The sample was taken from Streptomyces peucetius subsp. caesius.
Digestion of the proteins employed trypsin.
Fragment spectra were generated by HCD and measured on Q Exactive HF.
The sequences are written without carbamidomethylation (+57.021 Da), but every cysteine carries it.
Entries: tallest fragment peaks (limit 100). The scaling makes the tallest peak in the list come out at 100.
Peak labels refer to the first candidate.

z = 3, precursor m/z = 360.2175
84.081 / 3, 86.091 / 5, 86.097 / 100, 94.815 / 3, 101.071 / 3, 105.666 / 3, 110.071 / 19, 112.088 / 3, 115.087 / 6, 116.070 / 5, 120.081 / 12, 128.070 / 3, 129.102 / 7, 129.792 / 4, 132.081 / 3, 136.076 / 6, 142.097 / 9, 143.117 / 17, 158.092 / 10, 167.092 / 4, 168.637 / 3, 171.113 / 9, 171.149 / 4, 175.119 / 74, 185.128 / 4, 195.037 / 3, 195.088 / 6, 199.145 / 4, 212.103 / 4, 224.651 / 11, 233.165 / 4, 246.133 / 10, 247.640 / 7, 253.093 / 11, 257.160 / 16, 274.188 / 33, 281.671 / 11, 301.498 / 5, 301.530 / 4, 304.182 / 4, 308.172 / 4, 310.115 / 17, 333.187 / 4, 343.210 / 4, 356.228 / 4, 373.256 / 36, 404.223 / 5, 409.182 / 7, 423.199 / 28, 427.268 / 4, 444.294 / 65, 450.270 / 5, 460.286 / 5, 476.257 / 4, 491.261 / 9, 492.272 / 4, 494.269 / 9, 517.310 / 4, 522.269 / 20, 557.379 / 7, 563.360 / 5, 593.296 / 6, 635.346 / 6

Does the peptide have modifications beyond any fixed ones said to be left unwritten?
No modification to report.

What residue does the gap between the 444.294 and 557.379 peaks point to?
For a gap of 113.085, the match is leucine or isoleucine (L/I), with residue mass 113.084.

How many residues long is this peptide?
A total of 10 residues.

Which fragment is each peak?
175.119 y1 +R | 274.188 y2 +V | 373.256 y3 +V | 444.294 y4 +A | 557.379 y5 +L | 171.113 b2 +LG | 308.172 b3 +H | 423.199 b4 +D | 212.103 b4++ | 522.269 b5 +V | 635.346 b6 +L | 158.092 y1-NH3 | 257.160 y2-NH3 | 356.228 y3-NH3 | 427.268 y4-NH3 | 143.117 a2 | 494.269 a5 | 167.092 GH-CO internal | 171.149 VV-CO internal | 185.128 LA internal | 195.088 GH internal | 199.145 VV internal | 253.093 HD internal | 310.115 GHD internal | 409.182 GHDV internal | 86.097 L/I immonium | 110.071 H immonium | 112.088 R-NH3 immonium

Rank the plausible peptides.
LGHDVLAVVR
Confidence in the match: very strong